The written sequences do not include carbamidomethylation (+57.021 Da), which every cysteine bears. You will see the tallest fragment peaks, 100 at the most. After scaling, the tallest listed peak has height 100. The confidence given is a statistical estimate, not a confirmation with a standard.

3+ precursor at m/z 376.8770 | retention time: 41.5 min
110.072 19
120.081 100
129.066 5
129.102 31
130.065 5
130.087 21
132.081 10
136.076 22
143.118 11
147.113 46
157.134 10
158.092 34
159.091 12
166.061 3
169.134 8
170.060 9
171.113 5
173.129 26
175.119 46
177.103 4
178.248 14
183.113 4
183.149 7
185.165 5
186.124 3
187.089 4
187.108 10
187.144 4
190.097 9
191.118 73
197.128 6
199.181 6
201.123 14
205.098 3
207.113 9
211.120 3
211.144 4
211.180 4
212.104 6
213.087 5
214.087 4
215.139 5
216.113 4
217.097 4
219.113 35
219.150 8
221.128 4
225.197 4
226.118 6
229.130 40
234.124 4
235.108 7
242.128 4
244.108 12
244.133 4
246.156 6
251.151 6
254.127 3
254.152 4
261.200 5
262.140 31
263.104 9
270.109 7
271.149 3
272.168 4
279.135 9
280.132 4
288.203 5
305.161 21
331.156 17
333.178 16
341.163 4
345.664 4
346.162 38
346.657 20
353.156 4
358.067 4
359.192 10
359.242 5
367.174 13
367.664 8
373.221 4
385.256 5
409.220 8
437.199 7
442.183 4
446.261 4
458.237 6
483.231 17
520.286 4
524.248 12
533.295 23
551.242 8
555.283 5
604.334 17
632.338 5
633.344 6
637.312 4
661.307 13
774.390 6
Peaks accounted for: 175.119 is y1+, 246.156 is y2+, 409.220 is y3+, 524.248 is y4+, 661.307 is y5+, 331.156 is y5++, 774.390 is y6+, 158.092 is y1-NH3+, 229.130 is y2-NH3+, 157.134 is a2+, 110.072 is imm(H), 136.076 is imm(Y)
Possible identities:
1) LAGLLHDYAR | 99%
Chemical formula: C51H81N15O14 | Theoretical neutral mass: 1127.6087 Da | Mass error: +0.4 ppm | Backbone bonds with an ion: 6 of 9

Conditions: The analysed material came from Moorella thermoacetica ATCC 39073. Proteins were proteolysed with trypsin. Run on Orbitrap Fusion Lumos, fragmented with HCD.